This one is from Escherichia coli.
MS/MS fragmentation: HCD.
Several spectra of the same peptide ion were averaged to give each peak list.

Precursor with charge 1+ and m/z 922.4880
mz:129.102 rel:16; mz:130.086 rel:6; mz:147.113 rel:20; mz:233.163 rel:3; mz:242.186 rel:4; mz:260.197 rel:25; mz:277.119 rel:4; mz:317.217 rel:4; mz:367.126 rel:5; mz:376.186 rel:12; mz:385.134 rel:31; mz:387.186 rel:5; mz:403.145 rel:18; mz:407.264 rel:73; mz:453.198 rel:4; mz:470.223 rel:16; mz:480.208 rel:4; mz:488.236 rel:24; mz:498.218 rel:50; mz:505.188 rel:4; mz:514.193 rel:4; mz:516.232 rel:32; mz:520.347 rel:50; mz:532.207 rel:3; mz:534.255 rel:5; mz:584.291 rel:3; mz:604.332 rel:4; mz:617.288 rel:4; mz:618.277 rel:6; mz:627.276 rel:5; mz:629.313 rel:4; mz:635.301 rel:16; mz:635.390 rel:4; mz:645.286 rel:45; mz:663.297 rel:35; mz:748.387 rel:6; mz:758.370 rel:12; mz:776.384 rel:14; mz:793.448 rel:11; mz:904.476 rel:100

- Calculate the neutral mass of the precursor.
  921.481 Da, found by subtracting 1.00728 from the m/z and multiplying the difference by 1.

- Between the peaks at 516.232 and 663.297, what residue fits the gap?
  Delta = 147.065; match: phenylalanine (F) (residue mass 147.068).

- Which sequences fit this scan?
  EGTDLFLK 99%

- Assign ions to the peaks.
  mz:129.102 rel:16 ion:y1-H2O; mz:130.086 rel:6 ion:none; mz:147.113 rel:20 ion:y1; mz:233.163 rel:3 ion:none; mz:242.186 rel:4 ion:y2-H2O; mz:260.197 rel:25 ion:y2; mz:277.119 rel:4 ion:none; mz:317.217 rel:4 ion:none; mz:367.126 rel:5 ion:none; mz:376.186 rel:12 ion:int. DLF; mz:385.134 rel:31 ion:b4-H2O; mz:387.186 rel:5 ion:int. GTDL; mz:403.145 rel:18 ion:b4; mz:407.264 rel:73 ion:y3; mz:453.198 rel:4 ion:none; mz:470.223 rel:16 ion:none; mz:480.208 rel:4 ion:none; mz:488.236 rel:24 ion:a5; mz:498.218 rel:50 ion:b5-H2O; mz:505.188 rel:4 ion:none; mz:514.193 rel:4 ion:none; mz:516.232 rel:32 ion:b5; mz:520.347 rel:50 ion:y4; mz:532.207 rel:3 ion:none; mz:534.255 rel:5 ion:none; mz:584.291 rel:3 ion:none; mz:604.332 rel:4 ion:none; mz:617.288 rel:4 ion:none; mz:618.277 rel:6 ion:none; mz:627.276 rel:5 ion:none; mz:629.313 rel:4 ion:none; mz:635.301 rel:16 ion:a6; mz:635.390 rel:4 ion:none; mz:645.286 rel:45 ion:b6-H2O; mz:663.297 rel:35 ion:b6; mz:748.387 rel:6 ion:a7; mz:758.370 rel:12 ion:b7-H2O; mz:776.384 rel:14 ion:b7; mz:793.448 rel:11 ion:y7; mz:904.476 rel:100 ion:p-H2O

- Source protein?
  Small ribosomal subunit protein uS4 (rpsD, P0A7V8), residues 15 to 22.